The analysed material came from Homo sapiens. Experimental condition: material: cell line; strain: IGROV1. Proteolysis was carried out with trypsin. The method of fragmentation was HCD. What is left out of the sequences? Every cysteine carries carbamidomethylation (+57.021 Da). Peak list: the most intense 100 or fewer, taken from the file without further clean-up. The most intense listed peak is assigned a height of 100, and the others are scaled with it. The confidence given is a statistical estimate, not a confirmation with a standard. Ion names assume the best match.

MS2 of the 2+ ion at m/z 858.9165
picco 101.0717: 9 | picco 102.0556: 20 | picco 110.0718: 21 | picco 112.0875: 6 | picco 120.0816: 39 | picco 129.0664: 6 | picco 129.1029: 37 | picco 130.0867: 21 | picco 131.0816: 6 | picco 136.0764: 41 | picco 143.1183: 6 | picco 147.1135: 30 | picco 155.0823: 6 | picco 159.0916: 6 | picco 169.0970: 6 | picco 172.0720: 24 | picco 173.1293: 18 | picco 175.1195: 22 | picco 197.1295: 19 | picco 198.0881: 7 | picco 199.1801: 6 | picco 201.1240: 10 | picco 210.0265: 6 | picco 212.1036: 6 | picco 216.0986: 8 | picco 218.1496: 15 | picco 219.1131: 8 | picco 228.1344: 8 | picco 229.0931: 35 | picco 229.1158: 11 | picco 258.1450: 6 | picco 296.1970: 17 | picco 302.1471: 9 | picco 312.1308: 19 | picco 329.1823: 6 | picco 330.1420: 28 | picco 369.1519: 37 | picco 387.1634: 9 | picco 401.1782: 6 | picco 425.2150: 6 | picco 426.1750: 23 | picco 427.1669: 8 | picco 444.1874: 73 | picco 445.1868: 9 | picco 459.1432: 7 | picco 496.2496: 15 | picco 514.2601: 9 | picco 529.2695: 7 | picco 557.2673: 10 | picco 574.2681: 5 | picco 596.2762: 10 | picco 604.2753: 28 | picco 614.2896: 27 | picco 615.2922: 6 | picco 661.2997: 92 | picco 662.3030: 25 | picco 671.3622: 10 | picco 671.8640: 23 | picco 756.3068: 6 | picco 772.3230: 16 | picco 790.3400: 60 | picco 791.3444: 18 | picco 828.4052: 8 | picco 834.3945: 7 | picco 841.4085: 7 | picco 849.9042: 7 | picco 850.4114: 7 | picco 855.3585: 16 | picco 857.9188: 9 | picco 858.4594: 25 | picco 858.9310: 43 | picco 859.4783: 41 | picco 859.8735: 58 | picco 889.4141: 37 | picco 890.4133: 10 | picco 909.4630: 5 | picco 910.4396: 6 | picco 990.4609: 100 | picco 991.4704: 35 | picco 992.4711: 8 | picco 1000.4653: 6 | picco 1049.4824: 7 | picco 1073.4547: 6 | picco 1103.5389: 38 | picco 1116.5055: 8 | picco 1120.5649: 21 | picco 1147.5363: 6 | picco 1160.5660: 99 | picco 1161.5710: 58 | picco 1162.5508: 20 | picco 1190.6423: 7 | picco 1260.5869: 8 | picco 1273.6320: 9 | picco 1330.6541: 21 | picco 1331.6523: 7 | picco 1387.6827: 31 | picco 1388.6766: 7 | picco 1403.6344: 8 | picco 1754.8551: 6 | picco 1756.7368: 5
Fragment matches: 147.11 (y1 +K) | 218.15 (y2 +A) | 604.28 (y5 +PCE) | 661.30 (y6 +G) | 790.34 (y7 +E) | 889.41 (y8 +V) | 990.46 (y9 +T) | 1103.54 (y10 +L) | 1160.57 (y11 +G) | 1273.63 (y12 +L) | 1330.65 (y13 +G) | 1387.68 (y14 +G) | 172.07 (b2 +[Carbamyl]-GA) | 229.09 (b3 +G) | 330.14 (b4 +T) | 387.16 (b5 +G) | 444.19 (b6 +G) | 557.27 (b7 +L) | 614.29 (b8 +G) | 828.41 (b10 +LT) | 129.10 (y1-H2O) | 130.09 (y1-NH3) | 201.12 (y2-NH3) | 329.18 (y3-H2O) | 772.32 (y7-H2O) | 312.13 (b4-H2O) | 369.15 (b5-H2O) | 426.18 (b6-H2O) | 596.28 (b8-H2O) | 909.46 (b11-H2O) | 302.15 (a4) | 529.27 (a7) | 849.90 (parent-H2O 2+) | 101.07 (internal AG-CO) | 129.07 (internal AG) | 155.08 (internal GP) | 198.09 (internal GTG-H2O) | 216.10 (internal GTG) | 228.13 (internal GGL) | 102.06 (immonium E) | 445.19 (b6 13C) | 615.29 (b8 13C) | 662.30 (y6 13C) | 791.34 (y7 13C) | 850.41 (parent-H2O 2+ 13C) | 890.41 (y8 13C) | 991.47 (y9 13C) | 992.47 (y9 13C2) | 1161.57 (y11 13C) | 1331.65 (y13 13C) | 1388.68 (y14 13C)
Proposed peptide: [Carbamyl]-GAGTGGLGLTVEGPCEAK (99%)
Calculated mass: 1715.8148 Da
Bonds covered: 14 of 17
Residues the ladder does not order: G1-A2, P14-E16